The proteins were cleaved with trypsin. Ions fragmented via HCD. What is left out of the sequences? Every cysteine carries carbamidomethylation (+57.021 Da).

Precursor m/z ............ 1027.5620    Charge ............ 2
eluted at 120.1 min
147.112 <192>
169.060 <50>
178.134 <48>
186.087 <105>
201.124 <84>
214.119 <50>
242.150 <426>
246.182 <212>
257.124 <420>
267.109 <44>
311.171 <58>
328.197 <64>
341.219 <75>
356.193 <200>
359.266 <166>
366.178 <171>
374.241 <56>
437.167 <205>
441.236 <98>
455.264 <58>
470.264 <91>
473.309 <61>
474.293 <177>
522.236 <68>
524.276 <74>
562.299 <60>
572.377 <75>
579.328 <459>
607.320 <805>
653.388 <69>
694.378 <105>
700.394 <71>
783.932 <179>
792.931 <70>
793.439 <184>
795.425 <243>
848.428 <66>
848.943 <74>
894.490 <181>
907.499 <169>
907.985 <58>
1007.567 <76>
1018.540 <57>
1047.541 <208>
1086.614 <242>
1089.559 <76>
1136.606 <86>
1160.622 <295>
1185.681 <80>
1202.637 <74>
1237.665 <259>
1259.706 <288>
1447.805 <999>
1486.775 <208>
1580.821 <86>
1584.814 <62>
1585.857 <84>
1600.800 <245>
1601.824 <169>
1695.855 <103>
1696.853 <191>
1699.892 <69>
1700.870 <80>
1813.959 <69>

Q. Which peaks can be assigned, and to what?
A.
y1 +K	147.112
y2 +V	246.182
y3 +L	359.266
y4 +D	474.293
y6 +GY	694.378
y7 +T	795.425
y8 +V	894.490
y9 +I	1007.567
y10 +E	1136.606
y11 +T	1237.665
y13 +PI	1447.805
y14^2+ +H	792.931
b2 +LQ	242.150
b3 +V	341.219
b4 +E	470.264
b5 +H	607.320
b9	1047.541
b9^2+	524.276
b10 +I	1160.622
b11 +V	1259.706
b14 +TGY	1580.821
b15 +D	1695.855
b15^2+	848.428
y14-18^2+	783.932
y15-17	1696.853
y15-17^2+	848.943
b13-18^2+	700.394
a5	579.328
prec-18^2+	1018.540
int. VT	201.124
int. EH	267.109
int. VEH	366.178
int. TGYD	437.167
int. PITE	441.236
int. PITEIV	653.388

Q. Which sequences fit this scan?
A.
1. LQVEHPITEIVTGYDLVK	0.99

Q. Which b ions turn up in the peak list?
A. b2, b3, b4, b5, b9, b10, b11, b14 and b15.